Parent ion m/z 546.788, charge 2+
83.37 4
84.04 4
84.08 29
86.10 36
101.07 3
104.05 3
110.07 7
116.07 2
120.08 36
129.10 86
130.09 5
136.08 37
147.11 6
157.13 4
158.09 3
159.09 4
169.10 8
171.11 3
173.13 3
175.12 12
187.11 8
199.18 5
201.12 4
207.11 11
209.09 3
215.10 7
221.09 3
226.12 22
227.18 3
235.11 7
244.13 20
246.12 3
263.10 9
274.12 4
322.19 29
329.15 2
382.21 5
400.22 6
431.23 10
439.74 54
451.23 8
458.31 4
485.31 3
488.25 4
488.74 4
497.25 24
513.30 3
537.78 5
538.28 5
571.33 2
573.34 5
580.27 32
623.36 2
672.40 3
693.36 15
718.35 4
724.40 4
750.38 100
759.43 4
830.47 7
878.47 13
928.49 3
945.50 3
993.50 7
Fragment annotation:
* 86.10 = Imm-L/I
* 120.08 = Imm-F
* 158.09 = y1-NH3
* 175.12 = y1
* 235.11 = a2
* 263.10 = b2
* 458.31 = y4
* 537.78 = p-H2O^2
* 538.28 = p-H2O^2 M+1
* 573.34 = y5
* 672.40 = y6
* 759.43 = y7
* 830.47 = y8
* 945.50 = y9
Best match: FDASVDLAVR, possible, 50% or FDASVDIAVR, possible, 50%

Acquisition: Sample origin: Maribacter sp. MAR_2009_72. Experimental condition: strain: MAR_2009_72 (DSM 29384); material: cells; medium: HaHa_100V with 0.3 g/L casamino acids; treatment: galactose; dose: 2 g/L; time: harvest at OD600 0.25. The peptides result from digestion with trypsin. The peptide ions were fragmented by HCD; the mass spectrometer was Q Exactive HF.